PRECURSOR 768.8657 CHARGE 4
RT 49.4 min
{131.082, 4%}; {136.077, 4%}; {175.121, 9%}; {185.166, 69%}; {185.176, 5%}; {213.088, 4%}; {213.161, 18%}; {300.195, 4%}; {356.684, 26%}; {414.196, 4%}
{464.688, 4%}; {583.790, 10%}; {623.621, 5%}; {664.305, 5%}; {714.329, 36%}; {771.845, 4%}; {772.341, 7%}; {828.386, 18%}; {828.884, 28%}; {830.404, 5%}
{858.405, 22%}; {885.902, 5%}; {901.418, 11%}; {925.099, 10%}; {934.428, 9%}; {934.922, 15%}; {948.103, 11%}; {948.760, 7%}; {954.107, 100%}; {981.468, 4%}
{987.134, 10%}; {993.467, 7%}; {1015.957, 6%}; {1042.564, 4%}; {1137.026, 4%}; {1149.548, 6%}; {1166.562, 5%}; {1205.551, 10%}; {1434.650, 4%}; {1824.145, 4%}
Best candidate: LVSAEGSRLEYPDLDTC[Carbamidomethyl]PLEDYSMRR (99%)
PTMs: carbamidomethylation on C17
Formula: C130H206N36O46S2
Monoisotopic mass: 3071.4328 Da
Precursor mass error: +0.3 ppm
Intensity explained: 87%
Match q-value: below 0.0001
Protein: (E3-independent) E2 ubiquitin-conjugating enzyme (LOC113508721, A0A7E5X590)
Protein positions: 159-184
Protein's organism: Trichoplusia ni
Measured neutral mass: 3071.434 Da
Peak assignments: Imm-Y (136.08) | y1 (175.12) | a2 (185.17) | int(PD) (213.09) | b2 (213.16) | b3 (300.20) | y5^2+ (356.68) | y6^2+ (414.20) | y9^2+ (583.79) | y11^2+ (714.33) | y12^2+ (771.85) | y12^2+ isotope (772.34) | y13^2+ (828.39) | y13^2+ isotope (828.88) | y21^3+ (858.41) | y14^2+ (885.90) | y22^3+ (901.42) | y23^3+ (925.10) | y15^2+ (934.43) | y15^2+ isotope (934.92) | y24^3+ (954.11) | y25^3+ (987.13) | b18-H2O^2+ (993.47) | y16^2+ (1015.96) | b10 (1042.56) | y18^2+ (1137.03) | y9-NH3 (1149.55) | y9 (1166.56)

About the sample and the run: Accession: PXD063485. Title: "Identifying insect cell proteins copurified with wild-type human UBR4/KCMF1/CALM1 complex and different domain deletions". Species sampled: Trichoplusia ni. Sample details: strain: High Five cells; material: purified recombinant human UBR4/KCMF1/CALM1 complex with copurified insect proteins; extract: HisTrap affinity and size-exclusion purification. enzyme=trypsin. These are HCD spectra acquired on Orbitrap Exploris 480.